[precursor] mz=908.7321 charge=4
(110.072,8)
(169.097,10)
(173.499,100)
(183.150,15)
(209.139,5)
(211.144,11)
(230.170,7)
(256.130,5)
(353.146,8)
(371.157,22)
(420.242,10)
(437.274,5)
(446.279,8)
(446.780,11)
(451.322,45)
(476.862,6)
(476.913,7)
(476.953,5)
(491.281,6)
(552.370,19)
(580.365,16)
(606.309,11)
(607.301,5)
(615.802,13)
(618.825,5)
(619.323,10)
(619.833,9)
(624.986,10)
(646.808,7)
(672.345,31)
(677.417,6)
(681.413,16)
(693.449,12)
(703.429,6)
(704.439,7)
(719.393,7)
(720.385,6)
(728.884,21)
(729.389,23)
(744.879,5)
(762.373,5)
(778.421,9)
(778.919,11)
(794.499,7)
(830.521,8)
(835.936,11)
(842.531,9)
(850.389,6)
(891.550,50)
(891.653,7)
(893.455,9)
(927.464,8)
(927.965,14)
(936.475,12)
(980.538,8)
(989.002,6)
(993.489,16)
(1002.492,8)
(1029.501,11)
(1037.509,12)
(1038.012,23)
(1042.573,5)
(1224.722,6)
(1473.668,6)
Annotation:
- 110.072: imm(H)
- 169.097: internal AP
- 183.150: internal LP-28
- 211.144: internal LP
- 256.130: internal PAS
- 371.157: internal PASD
- 420.242: b1
- 437.274: y5-18(2+)
- 446.279: y5(2+)
- 451.322: y1
- 491.281: b2
- 552.370: y2
- 606.309: b3
- 615.802: b9(2+)
- 672.345: b10(2+)
- 681.413: y3
- 719.393: b4
- 728.884: b11(2+)
- 729.389: b11(2+) M+1
- 778.421: b12(2+)
- 778.919: b12(2+) M+1
- 794.499: y4
- 835.936: b13(2+)
- 891.550: y5
- 927.464: b15-18(2+)
- 927.965: b15-17(2+)
- 936.475: b15(2+)
- 993.489: b16-17(2+)
- 1037.509: b17(2+)
- 1038.012: b17(2+) M+1
Candidates, best first:
1. [TMTpro]-N[Deamidated]ADLHSGTELIVDNSMAPASDLALPLETK[TMTpro] | secure, 99%
PTMs: a TMTpro tag on the N-terminus, deamidation on N1 and a TMTpro tag on K29
Calculated monoisotopic mass: 3630.8948 Da
Error: +1.2 ppm
Cleavages seen: 16 of 28
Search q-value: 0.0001
Source protein: Microtubule-associated protein 4 (Map4, P27546)
Position in protein: 529-557
Species: Mus musculus
Precursor neutral mass: 3630.899 Da

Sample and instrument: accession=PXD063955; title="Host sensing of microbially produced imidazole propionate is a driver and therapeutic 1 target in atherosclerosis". The sample was obtained from Mus musculus. Protease used: trypsin. How were the spectra acquired? On Orbitrap Fusion, using HCD.